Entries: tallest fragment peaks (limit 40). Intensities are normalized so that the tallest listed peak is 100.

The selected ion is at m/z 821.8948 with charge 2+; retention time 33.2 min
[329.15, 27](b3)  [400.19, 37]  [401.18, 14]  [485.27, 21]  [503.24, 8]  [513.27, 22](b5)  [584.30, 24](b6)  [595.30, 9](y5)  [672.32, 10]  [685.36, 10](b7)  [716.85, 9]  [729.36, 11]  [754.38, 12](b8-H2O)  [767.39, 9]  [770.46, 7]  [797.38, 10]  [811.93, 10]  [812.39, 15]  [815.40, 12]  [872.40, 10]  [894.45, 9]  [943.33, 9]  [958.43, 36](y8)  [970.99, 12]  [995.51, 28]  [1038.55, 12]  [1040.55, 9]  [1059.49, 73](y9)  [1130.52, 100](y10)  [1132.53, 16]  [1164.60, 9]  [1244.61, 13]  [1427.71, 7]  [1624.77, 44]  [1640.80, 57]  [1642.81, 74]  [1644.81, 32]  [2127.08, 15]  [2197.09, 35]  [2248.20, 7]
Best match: DVNALATSFEM(ox)PGFK
Est. probability: 90%
PTMs: oxidation on M11
Elemental formula: C73H111N17O24S
Theoretical neutral mass: 1641.7709 Da
Matched intensity: 36%
Bonds covered: 5 of 14
Precursor neutral mass: 1641.775 Da
Residues the ladder does not order: D1-N3, A4-L5, S8-E10, M11-K15

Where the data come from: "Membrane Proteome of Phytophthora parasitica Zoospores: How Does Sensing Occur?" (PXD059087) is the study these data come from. Origin (species): Phytophthora nicotianae. The sample: material: zoospore cell body membrane fraction; time: zoospore stage; medium: V8 liquid medium, then 2% water agar for 7 days, zoospores released in water; extract: membrane-enriched (Mem-PER), SDS-PAGE gel band in-gel tryptic digest. For digestion, trypsin was used. Note that the instrument was timsTOF Pro.